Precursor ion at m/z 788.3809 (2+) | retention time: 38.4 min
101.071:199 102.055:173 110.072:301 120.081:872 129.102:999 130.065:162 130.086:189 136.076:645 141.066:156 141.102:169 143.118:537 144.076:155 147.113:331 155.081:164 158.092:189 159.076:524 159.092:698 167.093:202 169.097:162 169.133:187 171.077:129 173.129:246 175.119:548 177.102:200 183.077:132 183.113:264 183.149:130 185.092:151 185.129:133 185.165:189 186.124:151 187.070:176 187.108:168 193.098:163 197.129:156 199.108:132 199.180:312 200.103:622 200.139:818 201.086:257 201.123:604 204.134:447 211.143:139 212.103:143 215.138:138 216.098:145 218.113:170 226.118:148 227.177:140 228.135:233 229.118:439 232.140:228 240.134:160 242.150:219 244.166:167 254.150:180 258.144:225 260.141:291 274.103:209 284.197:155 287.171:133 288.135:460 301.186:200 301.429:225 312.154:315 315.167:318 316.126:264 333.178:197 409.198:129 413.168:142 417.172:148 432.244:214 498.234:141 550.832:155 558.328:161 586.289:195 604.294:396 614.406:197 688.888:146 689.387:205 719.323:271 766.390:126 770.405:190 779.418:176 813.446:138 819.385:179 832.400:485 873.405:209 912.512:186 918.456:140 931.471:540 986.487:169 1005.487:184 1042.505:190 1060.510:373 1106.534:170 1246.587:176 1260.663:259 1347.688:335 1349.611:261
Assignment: EVTWEVLDGDVE(cam)K
Confidence in the match: 70%
Not ruled out: EVTWEVLDGDVEK(cam) [5%]
Annotation, taking the likeliest candidate: 102.055 a1; 129.102 y1-18; 130.086 y1-17; 147.113 y1; 159.092 imm. W; 201.123 a2; 229.118 b2; 312.154 b3-18; 315.167 y2-18; 333.178 y2; 432.244 y3; 498.234 b4-18; 586.289 y5-18; 604.294 y5; 719.323 y6; 832.400 y7; 931.471 y8; 1042.505 y9-18; 1060.510 y9; 1246.587 y10

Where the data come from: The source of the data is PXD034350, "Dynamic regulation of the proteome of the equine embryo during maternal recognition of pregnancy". The sample comes from Equus caballus. Digested with trypsin. Mass spectrometer Q Exactive HF, fragmentation HCD.